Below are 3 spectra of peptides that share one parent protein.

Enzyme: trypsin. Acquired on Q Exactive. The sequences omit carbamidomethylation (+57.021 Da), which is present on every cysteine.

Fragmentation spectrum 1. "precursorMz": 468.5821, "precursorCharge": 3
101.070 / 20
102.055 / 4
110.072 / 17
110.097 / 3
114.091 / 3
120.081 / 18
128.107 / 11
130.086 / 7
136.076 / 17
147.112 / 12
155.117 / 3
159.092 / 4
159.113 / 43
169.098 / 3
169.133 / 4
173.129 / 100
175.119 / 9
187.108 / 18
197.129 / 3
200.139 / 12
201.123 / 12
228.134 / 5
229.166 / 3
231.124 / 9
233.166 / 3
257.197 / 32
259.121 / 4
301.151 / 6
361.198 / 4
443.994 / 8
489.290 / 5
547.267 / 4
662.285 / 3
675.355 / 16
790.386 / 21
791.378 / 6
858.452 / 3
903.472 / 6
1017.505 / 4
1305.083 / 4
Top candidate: TVSVNIDGEWRK [very strong, 99%]
Assigned peaks:
101.070 / 20 (n/a)
102.055 / 4 (Imm-E)
110.072 / 17 (n/a)
110.097 / 3 (n/a)
114.091 / 3 (n/a)
120.081 / 18 (n/a)
128.107 / 11 (n/a)
130.086 / 7 (y(1)-17)
136.076 / 17 (n/a)
147.112 / 12 (y(1))
155.117 / 3 (n/a)
159.092 / 4 (Imm-W)
159.113 / 43 (n/a)
169.098 / 3 (n/a)
169.133 / 4 (n/a)
173.129 / 100 (a(2))
175.119 / 9 (n/a)
187.108 / 18 (n/a)
197.129 / 3 (n/a)
200.139 / 12 (n/a)
201.123 / 12 (b(2))
228.134 / 5 (n/a)
229.166 / 3 (n/a)
231.124 / 9 (n/a)
233.166 / 3 (n/a)
257.197 / 32 (n/a)
259.121 / 4 (n/a)
301.151 / 6 (int(SVN))
361.198 / 4 (n/a)
443.994 / 8 (n/a)
489.290 / 5 (y(3))
547.267 / 4 (n/a)
662.285 / 3 (n/a)
675.355 / 16 (y(5))
790.386 / 21 (y(6))
791.378 / 6 (n/a)
858.452 / 3 (n/a)
903.472 / 6 (y(7))
1017.505 / 4 (y(8))
1305.083 / 4 (n/a)

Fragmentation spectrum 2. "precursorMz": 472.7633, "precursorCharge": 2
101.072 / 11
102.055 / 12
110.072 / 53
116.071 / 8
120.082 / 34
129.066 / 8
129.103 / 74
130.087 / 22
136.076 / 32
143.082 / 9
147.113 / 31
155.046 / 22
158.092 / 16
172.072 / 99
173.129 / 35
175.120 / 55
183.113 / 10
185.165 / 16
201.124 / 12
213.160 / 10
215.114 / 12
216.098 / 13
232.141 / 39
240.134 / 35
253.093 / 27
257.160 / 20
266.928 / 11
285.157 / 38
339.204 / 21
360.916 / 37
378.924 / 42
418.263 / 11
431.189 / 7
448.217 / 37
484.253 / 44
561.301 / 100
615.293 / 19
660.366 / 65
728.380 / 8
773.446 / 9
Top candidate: GNLVISEGR [very strong, 99%]
Assigned peaks:
101.072 / 11 (n/a)
102.055 / 12 (Imm-E)
110.072 / 53 (n/a)
116.071 / 8 (n/a)
120.082 / 34 (n/a)
129.066 / 8 (n/a)
129.103 / 74 (n/a)
130.087 / 22 (n/a)
136.076 / 32 (n/a)
143.082 / 9 (n/a)
147.113 / 31 (n/a)
155.046 / 22 (b(2)-17)
158.092 / 16 (y(1)-17)
172.072 / 99 (b(2))
173.129 / 35 (int(IS-28))
175.120 / 55 (y(1))
183.113 / 10 (int(IS-18))
185.165 / 16 (int(LV-28))
201.124 / 12 (int(IS))
213.160 / 10 (int(LV))
215.114 / 12 (y(2)-17)
216.098 / 13 (y(4)-17^2)
232.141 / 39 (y(2))
240.134 / 35 (n/a)
253.093 / 27 (n/a)
257.160 / 20 (a(3))
266.928 / 11 (n/a)
285.157 / 38 (b(3))
339.204 / 21 (n/a)
360.916 / 37 (n/a)
378.924 / 42 (n/a)
418.263 / 11 (n/a)
431.189 / 7 (y(4)-17)
448.217 / 37 (y(4))
484.253 / 44 (n/a)
561.301 / 100 (y(5))
615.293 / 19 (n/a)
660.366 / 65 (y(6))
728.380 / 8 (n/a)
773.446 / 9 (n/a)

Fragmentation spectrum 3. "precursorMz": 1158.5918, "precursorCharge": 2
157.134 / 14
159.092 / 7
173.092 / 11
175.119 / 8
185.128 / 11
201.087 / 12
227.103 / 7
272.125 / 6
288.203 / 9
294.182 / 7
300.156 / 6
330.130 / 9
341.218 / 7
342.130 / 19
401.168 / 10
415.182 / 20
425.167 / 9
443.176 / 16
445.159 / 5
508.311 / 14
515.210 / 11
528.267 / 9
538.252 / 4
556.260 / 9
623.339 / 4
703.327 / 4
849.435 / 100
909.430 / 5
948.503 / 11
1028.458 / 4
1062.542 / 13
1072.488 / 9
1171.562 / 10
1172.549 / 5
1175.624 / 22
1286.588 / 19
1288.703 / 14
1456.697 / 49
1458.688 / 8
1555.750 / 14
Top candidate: ALDDVDDANVIINVPEDTLFK [very strong, 99%]
Assigned peaks:
157.134 / 14 (a(2))
159.092 / 7 (n/a)
173.092 / 11 (n/a)
175.119 / 8 (n/a)
185.128 / 11 (b(2))
201.087 / 12 (n/a)
227.103 / 7 (int(PE))
272.125 / 6 (n/a)
288.203 / 9 (n/a)
294.182 / 7 (y(2))
300.156 / 6 (b(3))
330.130 / 9 (int(DDV))
341.218 / 7 (int(IIN))
342.130 / 19 (int(PED))
401.168 / 10 (int(VDDA))
415.182 / 20 (b(4))
425.167 / 9 (n/a)
443.176 / 16 (int(PEDT))
445.159 / 5 (int(DDVD))
508.311 / 14 (y(4))
515.210 / 11 (n/a)
528.267 / 9 (n/a)
538.252 / 4 (n/a)
556.260 / 9 (int(PEDTL))
623.339 / 4 (y(5))
703.327 / 4 (int(PEDTLF))
849.435 / 100 (y(7))
909.430 / 5 (n/a)
948.503 / 11 (y(8))
1028.458 / 4 (b(10))
1062.542 / 13 (y(9))
1072.488 / 9 (n/a)
1171.562 / 10 (n/a)
1172.549 / 5 (n/a)
1175.624 / 22 (y(10))
1286.588 / 19 (n/a)
1288.703 / 14 (y(11))
1456.697 / 49 (n/a)
1458.688 / 8 (n/a)
1555.750 / 14 (n/a)
Another precursor seems to contribute: AEATSDWVGIDVYFSEEEIR, charge 2, m/z 1158.54; its peaks: y(1) 175.119; b(2) 201.087; b(3) 272.125; y(2) 288.203; y(7) 909.430; y(8) 1072.488; y(9) 1171.562; y(10) 1286.588; y(12) 1456.697

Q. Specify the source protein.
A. Flagellar M-ring protein (fliF, A0A0B7GQF1, Treponema phagedenis).

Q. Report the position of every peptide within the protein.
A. ALDDVDDANVIINVPEDTLFK (147-167), TVSVNIDGEWRK (383-394), GNLVISEGR (400-408).

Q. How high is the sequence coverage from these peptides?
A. Coverage 7% (42/567 residues).